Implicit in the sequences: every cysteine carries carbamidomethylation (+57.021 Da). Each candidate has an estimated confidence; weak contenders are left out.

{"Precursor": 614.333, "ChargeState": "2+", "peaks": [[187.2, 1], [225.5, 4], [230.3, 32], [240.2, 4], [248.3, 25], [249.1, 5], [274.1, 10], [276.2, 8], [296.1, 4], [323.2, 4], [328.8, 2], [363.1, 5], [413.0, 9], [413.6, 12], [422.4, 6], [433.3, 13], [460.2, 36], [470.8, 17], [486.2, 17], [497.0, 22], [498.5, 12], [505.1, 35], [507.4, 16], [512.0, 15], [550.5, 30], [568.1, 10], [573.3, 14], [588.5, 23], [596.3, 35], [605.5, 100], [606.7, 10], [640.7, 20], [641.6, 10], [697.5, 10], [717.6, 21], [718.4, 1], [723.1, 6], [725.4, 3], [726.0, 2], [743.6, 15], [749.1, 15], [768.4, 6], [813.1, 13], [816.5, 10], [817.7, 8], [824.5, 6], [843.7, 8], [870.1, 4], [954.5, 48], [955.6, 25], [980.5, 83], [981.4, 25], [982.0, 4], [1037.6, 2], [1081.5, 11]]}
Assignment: no reliable match
Precursor neutral mass: 1226.651 Da

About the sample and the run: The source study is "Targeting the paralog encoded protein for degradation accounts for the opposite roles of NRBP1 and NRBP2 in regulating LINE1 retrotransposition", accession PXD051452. Species sampled: Homo sapiens. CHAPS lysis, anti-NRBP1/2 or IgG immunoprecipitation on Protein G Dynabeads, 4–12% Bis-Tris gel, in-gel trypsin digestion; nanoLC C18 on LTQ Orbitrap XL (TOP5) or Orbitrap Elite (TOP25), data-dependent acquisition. Recorded for this sample: strain: MCF-7; material: cells; extract: immunoprecipitate, in-gel trypsin digest. Proteins were digested with trypsin. Expect fragment mass errors of up to 0.5 m/z.